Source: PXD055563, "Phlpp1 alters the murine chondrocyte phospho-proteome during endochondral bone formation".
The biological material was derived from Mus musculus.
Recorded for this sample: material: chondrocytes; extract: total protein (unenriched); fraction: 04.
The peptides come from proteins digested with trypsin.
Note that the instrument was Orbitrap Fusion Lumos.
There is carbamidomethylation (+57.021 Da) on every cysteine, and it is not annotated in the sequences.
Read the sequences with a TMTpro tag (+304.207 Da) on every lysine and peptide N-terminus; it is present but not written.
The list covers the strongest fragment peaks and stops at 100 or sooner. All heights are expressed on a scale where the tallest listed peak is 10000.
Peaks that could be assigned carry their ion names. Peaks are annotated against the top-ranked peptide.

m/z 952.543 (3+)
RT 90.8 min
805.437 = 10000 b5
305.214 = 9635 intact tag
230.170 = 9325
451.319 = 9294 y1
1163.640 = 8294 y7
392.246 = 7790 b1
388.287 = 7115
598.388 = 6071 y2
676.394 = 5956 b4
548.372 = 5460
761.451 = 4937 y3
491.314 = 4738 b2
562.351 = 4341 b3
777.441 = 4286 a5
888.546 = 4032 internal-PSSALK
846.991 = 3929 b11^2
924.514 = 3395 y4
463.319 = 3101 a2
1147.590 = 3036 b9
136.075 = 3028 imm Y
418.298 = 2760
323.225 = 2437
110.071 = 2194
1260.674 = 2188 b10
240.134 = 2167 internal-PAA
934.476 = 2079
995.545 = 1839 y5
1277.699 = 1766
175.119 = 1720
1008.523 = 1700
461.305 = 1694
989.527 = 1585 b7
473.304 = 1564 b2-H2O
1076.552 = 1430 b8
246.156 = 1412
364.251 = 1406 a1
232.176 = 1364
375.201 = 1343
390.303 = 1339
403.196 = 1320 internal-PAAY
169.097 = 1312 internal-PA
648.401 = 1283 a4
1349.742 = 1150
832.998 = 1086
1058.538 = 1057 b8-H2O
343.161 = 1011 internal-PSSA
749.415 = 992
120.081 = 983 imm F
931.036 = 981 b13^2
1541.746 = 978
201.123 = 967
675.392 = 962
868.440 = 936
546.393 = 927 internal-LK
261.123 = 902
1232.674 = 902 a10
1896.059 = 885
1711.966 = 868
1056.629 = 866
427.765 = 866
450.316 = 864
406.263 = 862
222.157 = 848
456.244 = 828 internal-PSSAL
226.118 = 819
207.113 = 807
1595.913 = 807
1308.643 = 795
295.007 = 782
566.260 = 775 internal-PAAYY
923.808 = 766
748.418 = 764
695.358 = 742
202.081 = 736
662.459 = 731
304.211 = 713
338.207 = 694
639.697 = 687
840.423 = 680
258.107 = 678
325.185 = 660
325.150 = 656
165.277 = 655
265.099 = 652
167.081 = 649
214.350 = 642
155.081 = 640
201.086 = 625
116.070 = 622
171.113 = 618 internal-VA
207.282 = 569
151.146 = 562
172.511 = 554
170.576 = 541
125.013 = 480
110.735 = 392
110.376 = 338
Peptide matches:
#1 SVANEPSSALKPAAYYFK - 99%
Theoretical neutral mass: 2854.6051 Da
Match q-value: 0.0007
Protein: Beta-glucuronidase (Gusb, P12265)
Neutral mass: 2854.607 Da
Termini: one end was not made by the enzyme
Order not fixed by the main ion series: P6-S7, P12-A13